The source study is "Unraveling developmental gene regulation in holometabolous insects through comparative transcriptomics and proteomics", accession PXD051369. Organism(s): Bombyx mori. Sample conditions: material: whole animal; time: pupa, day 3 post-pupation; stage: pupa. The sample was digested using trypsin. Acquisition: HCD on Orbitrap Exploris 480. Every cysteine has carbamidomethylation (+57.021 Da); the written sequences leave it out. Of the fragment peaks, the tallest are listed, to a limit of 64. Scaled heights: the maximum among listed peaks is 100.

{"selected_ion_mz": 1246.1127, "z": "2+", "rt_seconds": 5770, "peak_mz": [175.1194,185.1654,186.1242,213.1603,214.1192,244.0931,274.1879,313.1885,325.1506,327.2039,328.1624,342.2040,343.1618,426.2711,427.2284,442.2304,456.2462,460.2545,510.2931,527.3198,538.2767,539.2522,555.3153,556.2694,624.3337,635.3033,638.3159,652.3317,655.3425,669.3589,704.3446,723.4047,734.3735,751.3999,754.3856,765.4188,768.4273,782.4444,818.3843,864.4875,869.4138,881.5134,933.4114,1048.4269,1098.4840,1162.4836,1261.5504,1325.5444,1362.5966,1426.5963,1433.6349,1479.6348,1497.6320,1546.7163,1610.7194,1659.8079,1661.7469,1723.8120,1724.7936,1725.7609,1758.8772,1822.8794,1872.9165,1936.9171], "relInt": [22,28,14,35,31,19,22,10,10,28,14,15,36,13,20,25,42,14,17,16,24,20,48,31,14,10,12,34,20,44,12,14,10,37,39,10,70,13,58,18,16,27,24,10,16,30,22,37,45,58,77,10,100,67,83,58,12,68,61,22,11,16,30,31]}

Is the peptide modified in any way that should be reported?
Yes. Reportable: oxidation on M19.

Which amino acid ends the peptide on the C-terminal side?
Arginine, i.e. R.

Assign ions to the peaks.
1497.6320: y14
1610.7194: y15
1433.6349: y14-CH4SO
768.4273: b7
1723.8120: y16
1546.7163: y15-CH4SO
1426.5963: y13
1659.8079: y16-CH4SO
818.3843: y8
555.3153: b5
1362.5966: y13-CH4SO
669.3589: b6
456.2462: b4
754.3856: y8-CH4SO
751.3999: b7-NH3
1325.5444: y12
343.1618: int. VEN
213.1603: b2
652.3317: b6-NH3
1936.9171: y18
214.1192: int. NV
1162.4836: y11
1872.9165: y18-CH4SO
327.2039: int. NVI
185.1654: a2
881.5134: b8
442.2304: int. VENV
933.4114: y9
1261.5504: y12-CH4SO
175.1194: y1
274.1879: y2
427.2284: int. NVNV
244.0931: int. EN
864.4875: b8-NH3
527.3198: a5
869.4138: y9-CH4SO
1822.8794: y17
1098.4840: y11-CH4SO
342.2040: b3
186.1242: int. NV-CO
460.2545: y4
328.1624: int. NVN
426.2711: int. VNVI
704.3446: y6
1758.8772: y17-CH4SO
325.1506: int. VEN-H2O
1479.6348: y14-H2O
313.1885: int. VNV

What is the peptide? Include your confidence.
1. IVENVNVIIATYNDDGGPM(+15.99)GEVR - 99%

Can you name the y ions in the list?
y1, y2, y4, y6, y8, y9, y11, y12, y13, y14, y15, y16, y17 and y18.

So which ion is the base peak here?
The ion at m/z 1497.6320 is y14, corresponding to the last 14 residues (ATYNDDGGPMGEVR), charge 1+.

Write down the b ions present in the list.
b2, b3, b4, b5, b6, b7 and b8.